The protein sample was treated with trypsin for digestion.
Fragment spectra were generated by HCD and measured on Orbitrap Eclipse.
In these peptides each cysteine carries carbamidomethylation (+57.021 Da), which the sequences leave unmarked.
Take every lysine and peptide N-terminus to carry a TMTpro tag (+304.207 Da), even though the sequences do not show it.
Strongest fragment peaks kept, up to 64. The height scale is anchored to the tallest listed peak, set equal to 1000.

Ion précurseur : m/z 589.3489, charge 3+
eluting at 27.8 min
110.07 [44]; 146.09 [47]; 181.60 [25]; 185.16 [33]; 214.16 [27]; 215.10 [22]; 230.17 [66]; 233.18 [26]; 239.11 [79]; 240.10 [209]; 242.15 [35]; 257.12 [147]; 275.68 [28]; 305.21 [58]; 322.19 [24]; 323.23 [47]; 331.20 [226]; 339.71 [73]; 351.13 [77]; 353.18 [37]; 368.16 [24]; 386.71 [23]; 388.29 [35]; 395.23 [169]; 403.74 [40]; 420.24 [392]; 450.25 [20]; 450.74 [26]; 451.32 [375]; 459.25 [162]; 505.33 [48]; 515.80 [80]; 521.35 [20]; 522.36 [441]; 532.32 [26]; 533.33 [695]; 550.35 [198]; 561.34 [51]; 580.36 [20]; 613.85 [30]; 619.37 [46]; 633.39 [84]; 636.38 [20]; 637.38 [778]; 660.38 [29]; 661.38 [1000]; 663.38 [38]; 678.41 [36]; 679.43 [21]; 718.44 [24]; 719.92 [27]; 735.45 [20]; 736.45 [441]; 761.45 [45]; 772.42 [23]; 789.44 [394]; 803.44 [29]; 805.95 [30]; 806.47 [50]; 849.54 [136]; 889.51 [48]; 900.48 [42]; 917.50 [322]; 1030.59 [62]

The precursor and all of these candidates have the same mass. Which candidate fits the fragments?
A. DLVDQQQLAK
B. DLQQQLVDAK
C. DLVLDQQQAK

Choice B, DLQQQLVDAK.

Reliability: firm
Peak labels:
m/z 214.16: internal LQ-CO
m/z 215.10: internal VD
m/z 242.15: internal LQ
m/z 257.12: internal QQ
m/z 305.21: intact tag
m/z 420.24: b1
m/z 451.32: y1
m/z 505.33: a2
m/z 522.36: y2
m/z 533.33: b2
m/z 619.37: y3-H2O
m/z 633.39: a3
m/z 637.38: y3
m/z 661.38: b3
m/z 718.44: y4-H2O
m/z 736.45: y4
m/z 761.45: a4
m/z 772.42: b4-NH3
m/z 789.44: b4
m/z 849.54: y5
m/z 889.51: a5
m/z 900.48: b5-NH3
m/z 917.50: b5
m/z 1030.59: b6